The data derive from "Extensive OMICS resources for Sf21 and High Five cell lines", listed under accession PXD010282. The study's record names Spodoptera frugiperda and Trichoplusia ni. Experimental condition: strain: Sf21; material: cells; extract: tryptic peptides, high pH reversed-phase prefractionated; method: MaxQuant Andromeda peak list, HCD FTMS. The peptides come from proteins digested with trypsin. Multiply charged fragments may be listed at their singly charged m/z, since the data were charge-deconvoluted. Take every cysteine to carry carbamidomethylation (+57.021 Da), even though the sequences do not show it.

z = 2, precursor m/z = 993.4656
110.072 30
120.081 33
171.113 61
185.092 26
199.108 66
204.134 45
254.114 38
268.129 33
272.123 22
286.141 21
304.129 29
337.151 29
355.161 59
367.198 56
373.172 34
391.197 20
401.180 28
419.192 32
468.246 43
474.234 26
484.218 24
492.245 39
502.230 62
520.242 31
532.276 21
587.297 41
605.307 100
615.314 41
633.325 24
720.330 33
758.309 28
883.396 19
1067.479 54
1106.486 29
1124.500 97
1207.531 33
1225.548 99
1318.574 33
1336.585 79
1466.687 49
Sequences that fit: {"TPSSFLQTGPSYDHTYGK": "secure, 99%"}
PTMs: none
Molecular formula: C89H128N22O30
Precursor mass error: -0.0 ppm
Share of listed intensity explained: 87%
Observed mass: 1984.917 Da
Fragment matches:
110.072 30 imm. H
120.081 33 imm. F
171.113 61 a2
185.092 26 int PS
199.108 66 b2
204.134 45 y2
254.114 38 int PSS-H2O
268.129 33 b3-H2O
272.123 22 int PSS
286.141 21 b3
304.129 29 n/a
337.151 29 n/a
355.161 59 b4-H2O
367.198 56 y3
373.172 34 b4
391.197 20 n/a
401.180 28 n/a
419.192 32 int PSSF
468.246 43 y4
474.234 26 n/a
484.218 24 n/a
492.245 39 a5
502.230 62 b5-H2O
520.242 31 b5
532.276 21 int PSSFL
587.297 41 y5-H2O
605.307 100 y5
615.314 41 b6-H2O
633.325 24 b6
720.330 33 y6
758.309 28 n/a
883.396 19 y7
1067.479 54 y9
1106.486 29 y10-H2O
1124.500 97 y10
1207.531 33 y11-H2O
1225.548 99 y11
1318.574 33 n/a
1336.585 79 y12-NH3
1466.687 49 y13